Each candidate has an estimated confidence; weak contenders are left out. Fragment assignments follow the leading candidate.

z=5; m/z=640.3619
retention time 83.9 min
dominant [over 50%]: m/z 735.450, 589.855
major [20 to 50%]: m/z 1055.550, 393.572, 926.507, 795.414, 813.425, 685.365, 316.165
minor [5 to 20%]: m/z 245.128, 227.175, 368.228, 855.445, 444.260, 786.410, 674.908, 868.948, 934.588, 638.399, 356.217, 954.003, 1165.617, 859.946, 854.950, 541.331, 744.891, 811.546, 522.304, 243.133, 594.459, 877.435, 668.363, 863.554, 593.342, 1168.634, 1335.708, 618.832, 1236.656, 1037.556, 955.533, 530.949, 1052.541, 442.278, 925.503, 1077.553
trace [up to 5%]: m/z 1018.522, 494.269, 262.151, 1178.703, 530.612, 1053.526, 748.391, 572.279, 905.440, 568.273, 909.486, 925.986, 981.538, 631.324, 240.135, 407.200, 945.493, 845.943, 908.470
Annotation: 442.278: y4; 638.399: y6; 735.450: y7; 368.228: y7^2; 863.554: y8; 934.588: y9; 541.331: y10^2; 1178.703: y11; 589.855: y11^2; 393.572: y11^3; 674.908: y13^2; 494.269: b5; 593.342: b6; 1052.541: b10; 1165.617: b11; 1236.656: b12; 618.832: b12^2; 1335.708: b13; 668.363: b13^2; 744.891: b14^2; 795.414: b15^2; 530.612: b15^3; 868.948: b16^2; 925.503: b17^2; 954.003: b18^2; 240.135: b3-H2O; 786.410: b15-H2O^2; 859.946: b16-H2O^2; 945.493: b18-NH3^2; 245.128: int. PF; 316.165: int. PFA; 444.260: int. PFAK; 530.949: b15^3 13C
Leading candidate: GSLVHVKDTDIAVH(+15.99)TFLGIPFAKPPVGPLR 0.90
Modifications: oxidation on H14
Calculated monoisotopic mass: 3196.7761 Da
Intensity explained: 63%
Cleavages seen: 18 of 29
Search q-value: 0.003
Source protein: Pyrethroid hydrolase Ces2e (Ces2e, Q8BK48)
Observed mass: 3196.773 Da
Residues the ladder does not order: G1-H5, K7-D10, P25-V26, G27-R30

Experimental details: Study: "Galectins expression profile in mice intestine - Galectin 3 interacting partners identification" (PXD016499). The sample under study is from Mus musculus. Sample details: strain: C57BL/6; material: jejunum enterocytes. Proteins were proteolysed with trypsin. Precursor fragmentation: HCD.